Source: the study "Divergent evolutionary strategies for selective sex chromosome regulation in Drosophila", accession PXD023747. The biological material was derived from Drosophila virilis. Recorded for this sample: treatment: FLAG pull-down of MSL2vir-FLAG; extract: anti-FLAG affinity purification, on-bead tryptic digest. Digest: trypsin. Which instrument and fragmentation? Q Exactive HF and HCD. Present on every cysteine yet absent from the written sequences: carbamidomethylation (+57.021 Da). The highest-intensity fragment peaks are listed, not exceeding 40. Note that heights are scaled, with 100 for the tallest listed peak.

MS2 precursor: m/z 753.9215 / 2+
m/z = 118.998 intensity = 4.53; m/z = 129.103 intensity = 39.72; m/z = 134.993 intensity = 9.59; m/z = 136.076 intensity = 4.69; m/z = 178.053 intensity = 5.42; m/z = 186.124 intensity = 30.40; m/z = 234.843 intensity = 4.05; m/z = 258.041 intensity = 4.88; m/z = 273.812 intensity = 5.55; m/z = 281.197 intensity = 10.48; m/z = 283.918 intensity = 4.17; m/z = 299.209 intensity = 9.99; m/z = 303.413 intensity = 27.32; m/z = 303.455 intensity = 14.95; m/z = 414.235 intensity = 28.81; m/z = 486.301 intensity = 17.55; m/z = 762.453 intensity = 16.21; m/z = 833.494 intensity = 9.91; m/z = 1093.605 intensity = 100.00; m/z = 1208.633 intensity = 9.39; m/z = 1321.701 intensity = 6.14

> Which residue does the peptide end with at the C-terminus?
The residue is arginine (R).

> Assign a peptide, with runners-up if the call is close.
  GKLDPYAYIPLTR (prob. 0.99)

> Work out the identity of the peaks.
y4+ (486.30), y6+ (762.45), y7+ (833.49), y9+ (1093.61), y10+ (1208.63), b2+ (186.12), b3+ (299.21), b4+ (414.24), b3-H2O+ (281.20), imm Y (136.08)